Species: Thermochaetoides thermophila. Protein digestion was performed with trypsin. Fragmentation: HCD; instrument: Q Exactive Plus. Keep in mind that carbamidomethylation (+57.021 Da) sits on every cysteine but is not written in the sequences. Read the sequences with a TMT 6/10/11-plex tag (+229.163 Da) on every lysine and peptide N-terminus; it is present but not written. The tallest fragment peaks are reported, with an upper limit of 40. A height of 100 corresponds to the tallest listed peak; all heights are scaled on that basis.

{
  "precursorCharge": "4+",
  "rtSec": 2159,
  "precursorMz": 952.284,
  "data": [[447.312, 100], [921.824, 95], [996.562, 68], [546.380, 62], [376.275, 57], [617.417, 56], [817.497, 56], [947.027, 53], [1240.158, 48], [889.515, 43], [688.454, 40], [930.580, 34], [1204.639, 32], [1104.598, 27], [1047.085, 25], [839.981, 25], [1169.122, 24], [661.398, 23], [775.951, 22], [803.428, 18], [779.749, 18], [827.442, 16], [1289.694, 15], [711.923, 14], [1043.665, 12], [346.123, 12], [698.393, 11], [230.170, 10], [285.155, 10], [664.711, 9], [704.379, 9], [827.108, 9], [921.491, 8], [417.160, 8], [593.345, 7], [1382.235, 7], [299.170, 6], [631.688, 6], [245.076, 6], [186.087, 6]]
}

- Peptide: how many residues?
  29 residues.

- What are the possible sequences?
  VYPDKFLTQQVDVTDEAAVNALIEAAVAK
Assignment confidence: almost certain, 99%
Runners-up: nothing close

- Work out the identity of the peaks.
  376.275 = y1, 447.312 = y2, 546.380 = y3, 617.417 = y4, 688.454 = y5, 817.497 = y6, 930.580 = y7, 1043.665 = y8, 704.379 = b4, 661.398 = b7++, 711.923 = b8++, 775.951 = b9++, 839.981 = b10++, 889.515 = b11++, 947.027 = b12++, 996.562 = b13++, 1047.085 = b14++, 1104.598 = b15++, 1169.122 = b16++, 1204.639 = b17++, 1240.158 = b18++, 1289.694 = b19++, 1382.235 = b21++, 186.087 = int. NA, 245.076 = int. DE, 285.155 = int. AVN, 299.170 = int. NAL, 346.123 = int. TDE, 417.160 = int. TDEA, 230.170 = intact tag

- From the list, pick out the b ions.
  b4, b7, b8, b9, b10, b11, b12, b13, b14, b15, b16, b17, b18, b19 and b21.

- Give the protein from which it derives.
  Short chain dehydrogenase-like protein (CTHT_0014840, G0S1U4, Chaetomium thermophilum), residues 53 to 81.

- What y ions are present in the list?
  y1, y2, y3, y4, y5, y6, y7 and y8.

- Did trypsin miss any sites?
  1: after K5.